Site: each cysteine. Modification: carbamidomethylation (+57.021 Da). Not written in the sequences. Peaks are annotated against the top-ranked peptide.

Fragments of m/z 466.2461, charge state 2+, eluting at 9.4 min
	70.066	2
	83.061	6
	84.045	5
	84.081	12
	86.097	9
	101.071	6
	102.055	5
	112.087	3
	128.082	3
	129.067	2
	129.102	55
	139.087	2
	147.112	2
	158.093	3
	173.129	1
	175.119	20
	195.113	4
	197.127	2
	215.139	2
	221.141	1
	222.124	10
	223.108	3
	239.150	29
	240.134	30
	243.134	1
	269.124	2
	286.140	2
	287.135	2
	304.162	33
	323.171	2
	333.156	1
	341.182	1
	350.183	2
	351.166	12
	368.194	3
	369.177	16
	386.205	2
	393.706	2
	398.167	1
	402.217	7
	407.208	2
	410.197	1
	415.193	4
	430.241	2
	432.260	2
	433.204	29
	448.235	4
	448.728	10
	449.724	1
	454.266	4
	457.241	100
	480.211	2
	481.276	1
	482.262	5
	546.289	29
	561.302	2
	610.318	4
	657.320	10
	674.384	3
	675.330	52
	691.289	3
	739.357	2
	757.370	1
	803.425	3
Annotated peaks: 175.119 -> y1 +R, 304.162 -> y2 +E, 433.204 -> y3 +E, 546.289 -> y4 +I, 675.330 -> y5 +E, 803.425 -> y6 +K, 402.217 -> y6++, 386.205 -> b3 +QKE, 757.370 -> b6 +IEE, 158.093 -> y1-NH3, 287.135 -> y2-NH3, 415.193 -> y3-H2O, 657.320 -> y5-H2O, 393.706 -> y6-NH3++, 239.150 -> b2-H2O, 240.134 -> b2-NH3, 368.194 -> b3-H2O, 369.177 -> b3-NH3, 481.276 -> b4-H2O, 482.262 -> b4-NH3, 610.318 -> b5-H2O, 739.357 -> b6-H2O, 101.071 -> a1, 457.241 -> prec-H2O++, 215.139 -> int. EI-CO, 243.134 -> int. EI, 84.045 -> immonium E-H2O, 84.081 -> immonium K-NH3, 86.097 -> immonium L/I, 102.055 -> immonium E, 112.087 -> immonium R-NH3
Candidate peptides:
1. QKEIEER (prob. 99%)
PTMs: none | Monoisotopic mass: 930.4771 Da | Bond coverage: 6 of 6 | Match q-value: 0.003 | Measured neutral mass: 930.478 Da | Residues whose order the peaks leave open: none

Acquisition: The sample was taken from Homo sapiens. Sample conditions: treatment: bait: biotinylated LINC00955 RNA probe. Cleavage enzyme: trypsin. Precursors were fragmented using HCD; instrument: Q Exactive HF.